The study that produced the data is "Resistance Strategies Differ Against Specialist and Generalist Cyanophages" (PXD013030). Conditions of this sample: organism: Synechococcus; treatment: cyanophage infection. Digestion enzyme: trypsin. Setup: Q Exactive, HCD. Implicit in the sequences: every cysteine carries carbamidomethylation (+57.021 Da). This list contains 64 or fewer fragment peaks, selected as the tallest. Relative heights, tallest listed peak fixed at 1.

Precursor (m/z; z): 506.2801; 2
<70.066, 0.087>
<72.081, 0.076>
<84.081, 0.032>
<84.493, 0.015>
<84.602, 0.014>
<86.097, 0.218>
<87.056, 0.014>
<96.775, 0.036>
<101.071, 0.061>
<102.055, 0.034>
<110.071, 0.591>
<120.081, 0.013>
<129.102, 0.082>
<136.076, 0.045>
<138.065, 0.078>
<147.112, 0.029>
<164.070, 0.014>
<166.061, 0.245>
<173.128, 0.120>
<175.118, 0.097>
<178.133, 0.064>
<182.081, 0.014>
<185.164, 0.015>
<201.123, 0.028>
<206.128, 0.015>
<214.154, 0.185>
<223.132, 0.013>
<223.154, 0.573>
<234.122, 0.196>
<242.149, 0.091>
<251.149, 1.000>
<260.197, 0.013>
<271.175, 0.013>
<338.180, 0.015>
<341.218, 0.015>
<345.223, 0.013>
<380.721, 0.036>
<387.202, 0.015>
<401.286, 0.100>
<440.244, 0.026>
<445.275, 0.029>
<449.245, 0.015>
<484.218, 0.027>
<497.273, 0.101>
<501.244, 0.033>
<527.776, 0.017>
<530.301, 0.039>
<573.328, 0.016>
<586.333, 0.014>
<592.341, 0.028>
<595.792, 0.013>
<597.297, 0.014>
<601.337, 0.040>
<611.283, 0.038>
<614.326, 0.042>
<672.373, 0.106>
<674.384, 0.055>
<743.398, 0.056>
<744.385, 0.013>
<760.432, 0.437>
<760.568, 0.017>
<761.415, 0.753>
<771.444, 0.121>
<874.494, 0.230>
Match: HLSTGDLLR (near certain)
Formula: C43H74N14O14
Calculated mass: 1010.5509 Da
Share of listed intensity explained: 61%
Bond coverage: 6 of 8
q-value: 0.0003
Neutral mass: 1010.546 Da
Residues the ladder does not order: G5-D6
Explained peaks: immonium L/I 86.10 | immonium H 110.07 | internal-LS-CO 173.13 | y1 175.12 | internal-LS 201.12 | a2 223.15 | b2 251.15 | y2-NH3 271.18 | b3 338.18 | y3 401.29 | precursor-H2O^2+ 497.27 | y5 573.33 | b6 611.28 | y6 674.38 | y7-H2O 743.40 | y7-NH3 744.39 | y7 761.42 | y8 874.49